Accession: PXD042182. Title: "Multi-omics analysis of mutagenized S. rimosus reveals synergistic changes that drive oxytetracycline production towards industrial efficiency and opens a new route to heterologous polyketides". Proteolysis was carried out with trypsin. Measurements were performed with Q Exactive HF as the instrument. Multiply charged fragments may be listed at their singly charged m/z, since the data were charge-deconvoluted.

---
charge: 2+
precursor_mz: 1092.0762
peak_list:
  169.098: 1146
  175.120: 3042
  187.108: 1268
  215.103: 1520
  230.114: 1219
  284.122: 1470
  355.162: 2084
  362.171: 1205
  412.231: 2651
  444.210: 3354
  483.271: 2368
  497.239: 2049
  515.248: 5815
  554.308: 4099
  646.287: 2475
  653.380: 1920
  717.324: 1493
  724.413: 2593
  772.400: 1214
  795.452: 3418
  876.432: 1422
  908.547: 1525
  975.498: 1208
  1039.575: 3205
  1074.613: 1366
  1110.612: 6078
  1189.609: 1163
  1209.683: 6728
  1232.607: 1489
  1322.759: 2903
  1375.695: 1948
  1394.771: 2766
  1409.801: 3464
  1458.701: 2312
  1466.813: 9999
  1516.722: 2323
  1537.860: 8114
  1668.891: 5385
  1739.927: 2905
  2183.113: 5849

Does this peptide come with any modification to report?
The answer is no.

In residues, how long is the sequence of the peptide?
Residues: 23.

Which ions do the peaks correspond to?
a2 at 187.108, b2 at 215.103, SAA internal at 230.114, b3-H2O at 284.122, b4-H2O at 355.162, y3 at 412.231, b5 at 444.210, y4 at 483.271, b6-H2O at 497.239, b6 at 515.248, y5 at 554.308, b7 at 646.287, y6 at 653.380, b8 at 717.324, y7 at 724.413, y8 at 795.452, y10 at 1039.575, y11 at 1110.612, y12 at 1209.683, y13 at 1322.759, y14 at 1409.801, y15 at 1466.813, y16 at 1537.860, y17 at 1668.891, y18 at 1739.927

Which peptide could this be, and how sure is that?
#1 DVSAAAMAGSIVAMLAAVAAHQK: 90%

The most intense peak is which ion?
Assignment for m/z 1466.813: y15, i.e. the last 15 residues (GSIVAMLAAVAAHQK), charge 1+.

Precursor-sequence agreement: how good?
Theory gives m/z 1092.0692; the error is then +6.4 ppm.

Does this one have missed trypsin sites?
It has none.